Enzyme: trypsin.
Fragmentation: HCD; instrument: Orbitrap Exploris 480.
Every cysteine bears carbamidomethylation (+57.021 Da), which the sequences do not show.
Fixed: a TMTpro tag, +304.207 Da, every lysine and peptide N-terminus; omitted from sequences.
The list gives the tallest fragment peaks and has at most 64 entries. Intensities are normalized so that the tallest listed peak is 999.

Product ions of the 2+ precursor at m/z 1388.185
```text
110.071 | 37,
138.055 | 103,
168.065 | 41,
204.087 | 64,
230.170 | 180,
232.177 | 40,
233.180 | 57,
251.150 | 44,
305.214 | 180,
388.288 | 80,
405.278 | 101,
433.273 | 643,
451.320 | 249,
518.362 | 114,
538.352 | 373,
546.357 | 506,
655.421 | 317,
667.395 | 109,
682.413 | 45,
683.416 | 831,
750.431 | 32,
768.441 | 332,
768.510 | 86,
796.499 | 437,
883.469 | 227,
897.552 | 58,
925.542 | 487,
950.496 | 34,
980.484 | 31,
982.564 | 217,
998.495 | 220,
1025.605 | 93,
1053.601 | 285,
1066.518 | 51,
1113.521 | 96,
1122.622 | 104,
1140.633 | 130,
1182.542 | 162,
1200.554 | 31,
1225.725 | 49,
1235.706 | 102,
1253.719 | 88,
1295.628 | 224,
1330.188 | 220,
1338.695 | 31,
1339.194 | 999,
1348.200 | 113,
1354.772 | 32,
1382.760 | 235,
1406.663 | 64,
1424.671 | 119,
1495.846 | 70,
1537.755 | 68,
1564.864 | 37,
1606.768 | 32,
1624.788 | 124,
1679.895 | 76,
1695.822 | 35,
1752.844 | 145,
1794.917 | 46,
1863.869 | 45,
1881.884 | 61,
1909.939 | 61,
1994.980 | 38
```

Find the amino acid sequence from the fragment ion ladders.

Precursor m/z 1388.185 at 2+ works out to 2774.355 Da neutral mass.

The y ladder begins at 19.018 (water plus a proton) and is read from the C-terminus:
y1 451.320: +432.302 = K(+304.21)
y2 538.352: +87.032 = S
y3 667.395: +129.043 = E
y4 768.441: +101.046 = T
y5 883.469: +115.028 = D
y6 998.495: +115.026 = D
y7 1113.521: +115.026 = D
The gap from the last y ion to the whole peptide (MH+) is 1661.84, which corresponds to a stretch that the mass alone does not identify

In the b series, reading runs from the N-terminus and begins at a proton (1.007):
b1 433.273: +432.266 = Q with the terminal +304.21
b2 546.357: +113.084 = L/I
b3 683.416: +137.059 = H
b4 796.499: +113.083 = L/I
b5 925.542: +129.043 = E
b6 982.564: +57.022 = G
b7 1053.601: +71.037 = A
b8 1140.633: +87.032 = S
b9 1253.719: +113.086 = L/I
b10 1382.760: +129.041 = E
b11 1495.846: +113.086 = L/I

From b 1495.846, y 1113.521 and the neutral mass: 167.00 = S(+79.97)

The spectrum matches QLHLEGASLELS(+79.97)DDDTESK, whose calculated mass is 2774.351 Da. Note that the steps do not separate L from I.

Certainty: 0.99
Fragment matches: immonium H 110.071, int LH 251.150, tag ion 305.214, a1+ 405.278, b1+ 433.273, y1+ 451.320, a2+ 518.362, y2+ 538.352, b2+ 546.357, a3+ 655.421, y3+ 667.395, b3+ 683.416, y4-H2O+ 750.431, y4+ 768.441, a4+ 768.510, b4+ 796.499, y5+ 883.469, a5+ 897.552, b5+ 925.542, y6-H2O+ 980.484, b6+ 982.564, y6+ 998.495, a7+ 1025.605, b7+ 1053.601, y17-H3PO4++ 1066.518, y7+ 1113.521, b8-H2O+ 1122.622, b8+ 1140.633, y8-H3PO4+ 1182.542, a9+ 1225.725, b9-H2O+ 1235.706, b9+ 1253.719, y9-H3PO4+ 1295.628, prec-H3PO4++ 1339.194, a10+ 1354.772, b10+ 1382.760, y10-H3PO4+ 1424.671, b11+ 1495.846, y11-H3PO4+ 1537.755, b12-H3PO4+ 1564.864, y12-H3PO4+ 1624.788, b13-H3PO4+ 1679.895, y13-H3PO4+ 1695.822, y14-H3PO4+ 1752.844, b14-H3PO4+ 1794.917, y15-H3PO4+ 1881.884, b15-H3PO4+ 1909.939, y16-H3PO4+ 1994.980